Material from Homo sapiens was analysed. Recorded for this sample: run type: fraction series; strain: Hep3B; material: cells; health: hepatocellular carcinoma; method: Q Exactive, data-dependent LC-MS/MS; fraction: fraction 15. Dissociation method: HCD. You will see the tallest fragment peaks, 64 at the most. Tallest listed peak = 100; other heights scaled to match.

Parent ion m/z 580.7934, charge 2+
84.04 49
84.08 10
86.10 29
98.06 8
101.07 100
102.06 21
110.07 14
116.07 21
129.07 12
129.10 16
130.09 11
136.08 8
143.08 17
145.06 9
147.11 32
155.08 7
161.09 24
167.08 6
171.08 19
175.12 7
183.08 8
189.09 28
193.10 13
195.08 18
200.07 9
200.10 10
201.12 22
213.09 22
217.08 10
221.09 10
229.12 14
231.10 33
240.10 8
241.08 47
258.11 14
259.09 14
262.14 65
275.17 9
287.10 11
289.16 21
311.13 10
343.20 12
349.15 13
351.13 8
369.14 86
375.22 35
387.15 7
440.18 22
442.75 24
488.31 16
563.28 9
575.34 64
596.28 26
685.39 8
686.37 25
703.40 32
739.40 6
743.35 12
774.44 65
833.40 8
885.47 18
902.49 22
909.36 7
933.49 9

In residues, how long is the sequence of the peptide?
It contains 10 residues.

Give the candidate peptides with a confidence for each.
EEQAQSLIDK (confidence 99%)

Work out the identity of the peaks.
147.11: y1, 262.14: y2, 375.22: y3, 488.31: y4, 575.34: y5, 703.40: y6, 774.44: y7, 902.49: y8, 259.09: b2, 387.15: b3, 129.10: y1-H2O, 130.09: y1-NH3, 685.39: y6-H2O, 686.37: y6-NH3, 343.20: y6-H2O 2+, 885.47: y8-NH3, 442.75: y8-H2O 2+, 241.08: b2-H2O, 369.14: b3-H2O, 440.18: b4-H2O, 102.06: a1, 231.10: a2, 200.10: internal QA, 201.12: internal SL, 229.12: internal ID, 240.10: internal EQ-H2O, 258.11: internal EQ, 84.04: Imm-E-H2O, 84.08: Imm-K-NH3, 86.10: Imm-L/I, 101.07: Imm-Q

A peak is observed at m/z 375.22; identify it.
m/z 375.22 = y3; the last 3 residues (IDK), charge 1+.

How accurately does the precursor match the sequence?
The theoretical m/z is 580.7933, which gives an error of +0.1 ppm.

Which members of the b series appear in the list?
b2 and b3.